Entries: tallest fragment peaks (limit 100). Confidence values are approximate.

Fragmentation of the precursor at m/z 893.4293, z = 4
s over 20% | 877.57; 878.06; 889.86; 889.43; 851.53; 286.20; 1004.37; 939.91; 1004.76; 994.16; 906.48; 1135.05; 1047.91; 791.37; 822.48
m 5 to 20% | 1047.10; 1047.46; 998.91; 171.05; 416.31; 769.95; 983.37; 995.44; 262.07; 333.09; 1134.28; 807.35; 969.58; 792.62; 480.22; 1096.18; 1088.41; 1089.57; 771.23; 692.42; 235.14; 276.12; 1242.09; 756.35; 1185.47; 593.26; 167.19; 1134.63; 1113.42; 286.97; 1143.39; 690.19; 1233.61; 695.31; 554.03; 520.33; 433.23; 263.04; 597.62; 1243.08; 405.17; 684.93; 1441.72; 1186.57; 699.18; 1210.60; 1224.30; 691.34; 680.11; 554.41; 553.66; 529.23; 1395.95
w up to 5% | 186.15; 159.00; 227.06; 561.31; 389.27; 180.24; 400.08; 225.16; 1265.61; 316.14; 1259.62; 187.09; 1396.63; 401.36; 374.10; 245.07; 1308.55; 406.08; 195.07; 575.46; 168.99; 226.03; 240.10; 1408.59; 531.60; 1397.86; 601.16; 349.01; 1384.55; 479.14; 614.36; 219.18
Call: GIDFKEDGNILGHK(cam)LEYNYNSHNVYIM(ox)ADK, probability 0.65; GIDFKEDGNILGH(cam)KLEYNYNSHNVYIM(ox)ADK, probability 0.25
Too few site-determining ions to place the modification firmly.
Protein match: Green fluorescent protein (GFP, P42212); Protein's organism: Aequorea victoria; Observed mass: 3569.688 Da
Annotation (top candidate):
* 167.19 = y(3)(2+)
* 171.05 = b(2)
* 245.07 = y(2)-NH3
* 262.07 = y(2)
* 286.20 = b(3)
* 316.14 = y(3)-NH3
* 333.09 = y(3)
* 433.23 = b(4)
* 480.22 = y(4)
* 561.31 = b(5)
* 593.26 = y(5)
* 690.19 = b(6)
* 756.35 = y(6)
* 791.37 = b(14)(2+)
* 969.58 = y(8)
* 994.16 = b(17)(2+)
* 995.44 = y(16)(2+)
* 1004.37 = y(25)(3+)
* 1047.10 = y(26)(3+)
* 1088.41 = y(17)(2+) or y(9)-H2O
* 1096.18 = y(27)(3+)
* 1134.28 = y(28)(3+)
* 1185.47 = y(19)(2+) or b(11)-NH3
* 1242.09 = y(20)(2+)
* 1259.62 = b(12)
* 1396.63 = b(13)

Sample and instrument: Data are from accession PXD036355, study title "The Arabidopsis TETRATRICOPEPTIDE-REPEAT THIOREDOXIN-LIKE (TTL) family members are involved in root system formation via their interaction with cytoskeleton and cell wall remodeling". Material from Arabidopsis thaliana was analysed. Experimental condition: material: seedlings (2-week-old); extract: anti-GFP immunoprecipitate. Proteins were proteolysed with trypsin. Spectra from Orbitrap Fusion. Fragment masses are of low resolution, good to about 0.5 m/z.